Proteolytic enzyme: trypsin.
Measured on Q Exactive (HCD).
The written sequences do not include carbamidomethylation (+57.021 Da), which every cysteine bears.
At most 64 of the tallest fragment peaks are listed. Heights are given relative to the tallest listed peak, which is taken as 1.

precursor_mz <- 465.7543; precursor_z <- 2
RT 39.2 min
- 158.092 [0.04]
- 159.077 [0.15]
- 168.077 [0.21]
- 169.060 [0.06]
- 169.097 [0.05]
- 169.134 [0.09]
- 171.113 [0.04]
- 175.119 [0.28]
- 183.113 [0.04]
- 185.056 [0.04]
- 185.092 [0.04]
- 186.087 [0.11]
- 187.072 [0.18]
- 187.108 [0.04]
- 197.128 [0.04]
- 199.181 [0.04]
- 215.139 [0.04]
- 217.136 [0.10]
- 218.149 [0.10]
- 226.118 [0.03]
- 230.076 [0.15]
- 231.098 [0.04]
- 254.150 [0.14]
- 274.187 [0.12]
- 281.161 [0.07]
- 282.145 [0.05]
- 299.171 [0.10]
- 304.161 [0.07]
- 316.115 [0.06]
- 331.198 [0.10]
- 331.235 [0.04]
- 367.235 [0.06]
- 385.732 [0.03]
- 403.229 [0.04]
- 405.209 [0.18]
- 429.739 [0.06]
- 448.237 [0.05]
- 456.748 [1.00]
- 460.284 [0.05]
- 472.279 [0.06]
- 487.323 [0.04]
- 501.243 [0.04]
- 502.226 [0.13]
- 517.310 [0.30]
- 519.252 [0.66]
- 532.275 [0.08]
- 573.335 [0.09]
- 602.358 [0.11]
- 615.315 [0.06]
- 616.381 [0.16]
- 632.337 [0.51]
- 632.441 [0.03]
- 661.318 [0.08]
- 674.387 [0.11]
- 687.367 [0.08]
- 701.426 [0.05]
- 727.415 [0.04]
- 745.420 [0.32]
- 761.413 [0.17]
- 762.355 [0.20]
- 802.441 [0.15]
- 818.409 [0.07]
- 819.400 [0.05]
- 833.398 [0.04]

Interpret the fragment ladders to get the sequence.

Precursor m/z 465.7543 at 2+ works out to 929.494 Da neutral mass.

y series, read from the C-terminus, starting from water plus a proton (19.018):
y1 175.119: +156.101 = R
y2 304.161: +129.042 = E
y3 405.209: +101.048 = T
y4 519.252: +114.043 = N
y5 632.337: +113.085 = L/I
y6 745.420: +113.083 = L/I
y7 802.441: +57.021 = G
From the final y ion to the full peptide (MH+): 128.06 = Q

b series read N-terminus first; origin at a proton (1.007):
b2 186.087: +185.080 = maybe A + N, or G + Q; order not shown
b3 299.171: +113.084 = L/I

Spectrum assigned to QGIINTER (calc. 929.493 Da). The ladders do not distinguish L from I.

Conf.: almost certain
What each peak is: 158.092 is a_2; 168.077 is b_2-H2O; 169.060 is b_2-NH3; 171.113 is internal GI; 175.119 is y_1; 186.087 is b_2; 231.098 is internal TE; 281.161 is b_3-H2O; 282.145 is b_3-NH3; 299.171 is b_3; 304.161 is y_2; 405.209 is y_3; 456.748 is prec-H2O++; 501.243 is y_4-H2O; 502.226 is y_4-NH3; 519.252 is y_4; 615.315 is y_5-NH3; 632.337 is y_5; 727.415 is y_6-H2O; 745.420 is y_6; 802.441 is y_7